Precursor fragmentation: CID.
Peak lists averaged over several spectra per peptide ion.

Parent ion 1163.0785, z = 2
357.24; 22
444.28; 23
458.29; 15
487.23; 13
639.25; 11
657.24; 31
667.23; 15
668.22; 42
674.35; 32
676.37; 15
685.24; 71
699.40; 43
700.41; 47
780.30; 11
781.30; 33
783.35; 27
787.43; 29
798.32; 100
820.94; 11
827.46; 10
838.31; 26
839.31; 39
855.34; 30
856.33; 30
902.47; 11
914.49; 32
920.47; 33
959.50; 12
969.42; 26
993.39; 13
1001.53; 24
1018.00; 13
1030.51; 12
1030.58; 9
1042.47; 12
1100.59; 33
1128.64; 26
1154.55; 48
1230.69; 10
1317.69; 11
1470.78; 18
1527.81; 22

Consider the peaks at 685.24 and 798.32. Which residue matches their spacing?
The separation is 113.08, consistent with leucine or isoleucine (L/I) at residue mass 113.08.

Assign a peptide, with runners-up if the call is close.
EYDNYLGPGSTVEILSETPIK (secure, 99%)

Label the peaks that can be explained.
798.32 (b6) | 685.24 (b5) | 1154.55 (prec-NH3^2) | 668.22 (b5-NH3) | 781.30 (b6-NH3) | 674.35 (y6) | 657.24 (a5) | 856.33 (b7 iso1) | 855.34 (b7) | 787.43 (y7) | 1128.64 (y10) | 838.31 (b7-NH3) | 1527.81 (y15) | 357.24 (y3) | 1470.78 (y14) | 667.23 (b5-H2O) | 458.29 (y4) | 959.50 (y18^2) | 820.94 (y16^2) | 780.30 (b6-H2O) | 902.47 (y17^2)

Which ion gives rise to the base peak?
At m/z 798.32: b6, corresponding to the first 6 residues (EYDNYL), charge 1+.

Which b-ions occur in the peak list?
b5, b6 and b7.

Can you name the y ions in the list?
y3, y4, y6, y7, y10, y14, y15, y16, y17 and y18.